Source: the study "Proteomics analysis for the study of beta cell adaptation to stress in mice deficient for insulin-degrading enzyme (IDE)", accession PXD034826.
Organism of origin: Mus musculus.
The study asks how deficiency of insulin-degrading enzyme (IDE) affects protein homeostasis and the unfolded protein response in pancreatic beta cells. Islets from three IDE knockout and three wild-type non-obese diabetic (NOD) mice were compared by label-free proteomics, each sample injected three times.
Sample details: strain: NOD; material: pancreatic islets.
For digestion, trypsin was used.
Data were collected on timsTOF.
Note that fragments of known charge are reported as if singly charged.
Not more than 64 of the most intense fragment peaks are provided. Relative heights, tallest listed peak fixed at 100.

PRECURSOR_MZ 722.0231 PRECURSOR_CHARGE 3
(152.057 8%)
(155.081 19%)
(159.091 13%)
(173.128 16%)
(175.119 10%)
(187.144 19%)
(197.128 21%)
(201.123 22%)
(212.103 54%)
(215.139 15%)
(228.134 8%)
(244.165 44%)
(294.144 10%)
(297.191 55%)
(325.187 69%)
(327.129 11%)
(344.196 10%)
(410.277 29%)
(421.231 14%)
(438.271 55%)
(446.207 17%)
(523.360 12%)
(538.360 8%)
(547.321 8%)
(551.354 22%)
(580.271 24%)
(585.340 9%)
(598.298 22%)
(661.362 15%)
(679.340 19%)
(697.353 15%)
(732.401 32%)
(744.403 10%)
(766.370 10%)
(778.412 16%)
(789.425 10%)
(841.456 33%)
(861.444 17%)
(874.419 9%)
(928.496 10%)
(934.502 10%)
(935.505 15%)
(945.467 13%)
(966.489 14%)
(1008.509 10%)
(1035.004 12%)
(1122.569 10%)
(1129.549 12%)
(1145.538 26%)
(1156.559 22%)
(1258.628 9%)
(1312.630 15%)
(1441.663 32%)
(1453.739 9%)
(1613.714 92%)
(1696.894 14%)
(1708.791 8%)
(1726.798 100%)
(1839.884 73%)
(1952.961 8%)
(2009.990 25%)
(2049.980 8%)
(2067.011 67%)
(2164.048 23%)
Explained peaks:
y1: 175.119
y5: 547.321
y6: 661.362
y7: 732.401
y8: 861.444
y9: 1008.509
y13: 1441.663
y15: 1613.714
y16: 1726.798
y17: 1839.884
y18: 1952.961
y19: 2009.990
y20: 2067.011
b2: 155.081
b3: 212.103
b4: 325.187
b5: 438.271
b6: 551.354
b10: 945.467
b12: 1156.559
y16-H2O: 1708.791
y20-NH3: 2049.980
a4: 297.191
a5: 410.277
a6: 523.360
internal TI-CO: 187.144
internal TI-H2O: 197.128
internal TI: 215.139
internal GGL: 228.134
Proposed sequence: PGGLLLGDEAPNFEANTTIGR + a sodium ion in place of a proton (+21.982 Da) (site open) (very likely, 90%)
Precursor neutral mass: 2163.047 Da